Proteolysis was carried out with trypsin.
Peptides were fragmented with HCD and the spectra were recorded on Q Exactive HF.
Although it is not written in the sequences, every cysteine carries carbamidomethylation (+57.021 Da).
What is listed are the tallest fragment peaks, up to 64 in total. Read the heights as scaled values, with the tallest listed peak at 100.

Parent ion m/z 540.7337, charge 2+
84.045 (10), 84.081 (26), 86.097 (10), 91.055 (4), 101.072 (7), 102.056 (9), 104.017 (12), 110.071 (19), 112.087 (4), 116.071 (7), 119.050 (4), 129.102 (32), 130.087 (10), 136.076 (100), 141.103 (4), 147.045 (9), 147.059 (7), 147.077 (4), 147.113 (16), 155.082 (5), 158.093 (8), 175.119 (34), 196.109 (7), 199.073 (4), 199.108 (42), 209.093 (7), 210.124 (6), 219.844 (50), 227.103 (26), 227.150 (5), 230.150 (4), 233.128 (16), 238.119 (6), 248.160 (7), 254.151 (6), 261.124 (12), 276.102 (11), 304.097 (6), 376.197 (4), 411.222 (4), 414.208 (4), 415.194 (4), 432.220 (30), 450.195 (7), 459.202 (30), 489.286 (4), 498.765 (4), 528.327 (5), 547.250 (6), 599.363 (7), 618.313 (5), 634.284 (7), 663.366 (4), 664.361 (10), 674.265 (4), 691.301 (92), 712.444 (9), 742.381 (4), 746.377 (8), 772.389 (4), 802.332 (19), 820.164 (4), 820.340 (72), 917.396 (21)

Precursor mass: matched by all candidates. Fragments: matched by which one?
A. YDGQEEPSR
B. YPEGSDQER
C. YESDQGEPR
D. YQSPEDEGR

B, YPEGSDQER. Tally of matched b and y ions: 3 for A, 9 for B, 3 for C and 3 for D.

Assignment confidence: very strong
Marked peaks: 84.045 is Imm-E-H2O | 101.072 is Imm-Q | 102.056 is Imm-E | 112.087 is Imm-R-NH3 | 136.076 is Imm-Y | 158.093 is y1-NH3 | 175.119 is y1 | 199.108 is int PE-CO | 209.093 is int PE-H2O | 227.103 is int PE | 233.128 is a2 | 261.124 is b2 | 414.208 is y3-H2O | 415.194 is y3-NH3 | 432.220 is y3 | 450.195 is y8-H2O++ | 459.202 is y8++ | 547.250 is y4 | 634.284 is y5 | 691.301 is y6 | 802.332 is y7-H2O | 820.340 is y7 | 917.396 is y8